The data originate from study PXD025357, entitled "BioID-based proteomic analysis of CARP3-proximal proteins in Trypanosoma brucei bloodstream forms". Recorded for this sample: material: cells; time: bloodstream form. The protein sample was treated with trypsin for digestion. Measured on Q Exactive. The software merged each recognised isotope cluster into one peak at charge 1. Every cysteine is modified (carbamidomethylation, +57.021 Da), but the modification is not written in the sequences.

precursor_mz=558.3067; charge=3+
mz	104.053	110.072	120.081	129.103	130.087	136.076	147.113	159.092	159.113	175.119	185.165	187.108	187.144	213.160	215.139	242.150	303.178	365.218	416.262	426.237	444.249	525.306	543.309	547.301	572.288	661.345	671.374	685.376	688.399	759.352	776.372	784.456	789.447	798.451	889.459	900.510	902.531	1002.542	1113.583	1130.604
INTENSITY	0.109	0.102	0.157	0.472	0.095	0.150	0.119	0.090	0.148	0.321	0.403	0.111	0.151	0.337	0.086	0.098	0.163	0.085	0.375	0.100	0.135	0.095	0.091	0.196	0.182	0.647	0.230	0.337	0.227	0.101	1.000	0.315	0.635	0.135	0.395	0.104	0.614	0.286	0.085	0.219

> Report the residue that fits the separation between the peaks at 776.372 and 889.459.
The match is leucine or isoleucine (L/I): gap 113.087, residue mass 113.084.

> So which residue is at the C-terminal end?
That is arginine (R).

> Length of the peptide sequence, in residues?
The peptide is 14 residues long.

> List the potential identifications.
- VSDKIQLLDNMLQR (very high, 99%)

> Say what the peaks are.
ion	m/z
imm(M)	104.05
a2+	159.11
y1+	175.12
b2+	187.11
int(IQ)	242.15
y2+	303.18
y3+	416.26
int(SDKI)	444.25
b5-H2O+	525.31
b5+	543.31
y4+	547.30
y5+	661.35
b6+	671.37
y6-NH3+	759.35
y6+	776.37
b7+	784.46
y7+	889.46
y8+	1002.54
y9-NH3+	1113.58
y9+	1130.60

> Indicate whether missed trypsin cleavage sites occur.
1, after K4.

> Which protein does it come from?
Phosphoglycerate kinase, cytosolic (P07377), residues 221 to 234; the same sequence is also encoded elsewhere (other genes: 2).

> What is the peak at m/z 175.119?
The ion observed at m/z 175.119 is y1+. It represents the last residue (R), charge 1+.